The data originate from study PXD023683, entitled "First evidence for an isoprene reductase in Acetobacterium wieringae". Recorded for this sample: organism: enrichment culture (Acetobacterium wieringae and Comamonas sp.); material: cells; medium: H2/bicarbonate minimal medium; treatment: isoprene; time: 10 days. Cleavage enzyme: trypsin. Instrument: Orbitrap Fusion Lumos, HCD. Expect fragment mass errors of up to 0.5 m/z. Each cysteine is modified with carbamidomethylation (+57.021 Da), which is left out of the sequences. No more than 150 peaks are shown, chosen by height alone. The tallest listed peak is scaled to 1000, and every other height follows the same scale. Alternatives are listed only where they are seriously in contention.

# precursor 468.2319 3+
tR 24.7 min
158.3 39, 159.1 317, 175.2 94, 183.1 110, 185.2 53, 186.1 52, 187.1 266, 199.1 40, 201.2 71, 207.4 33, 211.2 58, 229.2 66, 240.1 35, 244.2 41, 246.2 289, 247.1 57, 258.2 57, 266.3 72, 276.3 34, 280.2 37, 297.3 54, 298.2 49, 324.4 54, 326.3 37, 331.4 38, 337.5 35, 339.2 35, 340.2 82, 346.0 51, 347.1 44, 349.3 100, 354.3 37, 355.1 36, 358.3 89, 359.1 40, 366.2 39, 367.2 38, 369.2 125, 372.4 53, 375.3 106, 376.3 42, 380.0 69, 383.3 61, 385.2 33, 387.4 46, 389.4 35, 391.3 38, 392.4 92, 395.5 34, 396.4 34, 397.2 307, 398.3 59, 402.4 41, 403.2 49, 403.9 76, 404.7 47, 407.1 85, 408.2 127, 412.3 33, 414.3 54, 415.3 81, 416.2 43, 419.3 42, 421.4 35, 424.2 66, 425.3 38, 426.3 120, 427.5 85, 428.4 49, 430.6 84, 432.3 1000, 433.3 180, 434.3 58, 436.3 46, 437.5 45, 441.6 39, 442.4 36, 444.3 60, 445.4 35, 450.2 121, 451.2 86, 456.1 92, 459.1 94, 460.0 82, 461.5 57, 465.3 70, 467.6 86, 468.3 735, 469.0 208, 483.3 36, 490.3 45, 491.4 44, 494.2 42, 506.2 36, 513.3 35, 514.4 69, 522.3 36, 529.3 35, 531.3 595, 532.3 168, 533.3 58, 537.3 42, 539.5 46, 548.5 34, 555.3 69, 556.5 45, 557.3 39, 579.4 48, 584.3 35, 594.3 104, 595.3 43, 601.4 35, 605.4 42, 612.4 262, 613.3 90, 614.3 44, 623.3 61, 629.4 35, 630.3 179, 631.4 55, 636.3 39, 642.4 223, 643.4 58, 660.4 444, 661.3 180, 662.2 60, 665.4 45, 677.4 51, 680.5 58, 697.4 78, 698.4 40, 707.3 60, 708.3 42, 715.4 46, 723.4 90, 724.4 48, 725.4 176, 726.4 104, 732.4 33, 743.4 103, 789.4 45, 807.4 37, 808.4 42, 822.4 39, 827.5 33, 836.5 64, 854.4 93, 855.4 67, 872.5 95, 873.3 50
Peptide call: EGKEEGIEVGEAR (99%)
Modified residues: none
Chemical formula: C57H95N17O24
Calculated monoisotopic mass: 1401.6736 Da
Precursor mass error: +0.2 ppm
Intensity explained: 37%
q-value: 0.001
Neutral mass: 1401.674 Da
Order not fixed by the main ion series: E1-G2, K3-E4, E5-G6
Labelled peaks:
mz,ion
159.1,a2
175.2,y1
187.1,b2
246.2,y2
375.3,y3
432.3,y4
433.3,y4 isotope
444.3,b4
531.3,y5
532.3,y5 isotope
630.3,b6
631.4,b6 isotope
642.4,y6-H2O
643.4,y6-H2O isotope
660.4,y6
661.3,y6 isotope
725.4,b7-H2O
726.4,b7-H2O isotope
743.4,b7
854.4,b8-H2O
872.5,b8
873.3,b8 isotope